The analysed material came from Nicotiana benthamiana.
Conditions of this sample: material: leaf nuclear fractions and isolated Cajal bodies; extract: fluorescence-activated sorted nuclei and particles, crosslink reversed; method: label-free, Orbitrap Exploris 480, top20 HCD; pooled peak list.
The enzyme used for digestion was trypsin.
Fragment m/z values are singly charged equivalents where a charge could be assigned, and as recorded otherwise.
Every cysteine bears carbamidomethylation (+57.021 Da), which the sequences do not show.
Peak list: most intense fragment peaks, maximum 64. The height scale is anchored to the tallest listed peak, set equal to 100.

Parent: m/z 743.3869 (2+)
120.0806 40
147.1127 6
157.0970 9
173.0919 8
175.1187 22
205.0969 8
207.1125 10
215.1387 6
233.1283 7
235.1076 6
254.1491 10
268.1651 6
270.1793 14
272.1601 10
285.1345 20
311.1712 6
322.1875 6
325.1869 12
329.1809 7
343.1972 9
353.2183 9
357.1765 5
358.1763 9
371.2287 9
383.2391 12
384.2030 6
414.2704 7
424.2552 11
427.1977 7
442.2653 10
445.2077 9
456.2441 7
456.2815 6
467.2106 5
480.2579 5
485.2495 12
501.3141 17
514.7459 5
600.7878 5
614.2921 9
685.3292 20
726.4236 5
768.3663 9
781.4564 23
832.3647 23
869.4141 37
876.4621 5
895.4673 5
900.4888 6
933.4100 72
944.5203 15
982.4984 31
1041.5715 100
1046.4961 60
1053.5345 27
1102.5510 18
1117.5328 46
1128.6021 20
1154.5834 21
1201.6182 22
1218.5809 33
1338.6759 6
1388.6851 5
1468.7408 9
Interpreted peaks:
* 120.0806 = imm(F)
* 147.1127 = y1
* 358.1763 = b3
* 383.2391 = y3
* 427.1977 = b4-18
* 445.2077 = b4
* 781.4564 = y7
* 944.5203 = y8
* 1041.5715 = y9
* 1128.6021 = y10
Sequence: [Gln->pyro-Glu]-QVFSPYGELVHVK, probability 99%
Formula: C71H104N16O19 | Monoisotopic mass: 1484.7664 Da | Mass error: -4.8 ppm | Backbone bonds with an ion: 6 of 12 | Measured neutral mass: 1484.759 Da | Residues the ladder does not order: Q1-F3, G7-V10, H11-V12